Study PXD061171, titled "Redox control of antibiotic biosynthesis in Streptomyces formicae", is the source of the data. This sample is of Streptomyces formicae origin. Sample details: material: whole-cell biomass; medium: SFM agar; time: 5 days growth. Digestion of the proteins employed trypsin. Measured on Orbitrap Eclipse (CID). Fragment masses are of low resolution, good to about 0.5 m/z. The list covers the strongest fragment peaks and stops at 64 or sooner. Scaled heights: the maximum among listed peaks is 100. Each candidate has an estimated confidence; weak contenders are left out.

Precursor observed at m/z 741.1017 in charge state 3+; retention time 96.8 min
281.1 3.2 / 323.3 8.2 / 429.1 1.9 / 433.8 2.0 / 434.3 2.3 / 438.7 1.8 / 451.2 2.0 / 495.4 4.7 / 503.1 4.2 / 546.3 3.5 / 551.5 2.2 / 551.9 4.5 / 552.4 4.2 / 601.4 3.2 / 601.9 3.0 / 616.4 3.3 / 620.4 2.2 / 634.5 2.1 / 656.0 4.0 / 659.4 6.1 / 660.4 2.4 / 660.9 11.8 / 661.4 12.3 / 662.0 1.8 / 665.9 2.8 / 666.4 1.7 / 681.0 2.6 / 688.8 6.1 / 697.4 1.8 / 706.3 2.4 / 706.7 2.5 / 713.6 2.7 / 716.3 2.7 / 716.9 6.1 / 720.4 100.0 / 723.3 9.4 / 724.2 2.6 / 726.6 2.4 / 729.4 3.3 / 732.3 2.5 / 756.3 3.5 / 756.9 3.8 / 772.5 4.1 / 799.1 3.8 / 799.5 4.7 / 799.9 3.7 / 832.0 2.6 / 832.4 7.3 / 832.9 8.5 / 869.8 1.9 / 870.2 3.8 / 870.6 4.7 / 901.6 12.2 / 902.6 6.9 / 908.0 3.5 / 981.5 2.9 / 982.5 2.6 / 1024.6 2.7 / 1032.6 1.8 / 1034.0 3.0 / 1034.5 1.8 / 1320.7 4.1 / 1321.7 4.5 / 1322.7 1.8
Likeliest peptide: [+304.2071]-QLLIEPELDHLNTLLR, 90%
Backbone bonds with an ion: 6 of 15
Source protein: Transcriptional regulator, TetR family (KY5_3367c, A0A291QA88)
Position in protein: 125-140
Neutral mass: 2220.283 Da
Residues the ladder does not order: Q1-L2, P6-H10, N12-R16
Fragment assignments: 901.6 b5 | 660.9 y11++ | 902.6 b5 M+1 | 659.4 b3 | 1320.7 y11 | 772.5 b4 | 546.3 b2 | 729.4 y6 | 616.4 y5 | 660.4 b3 M+1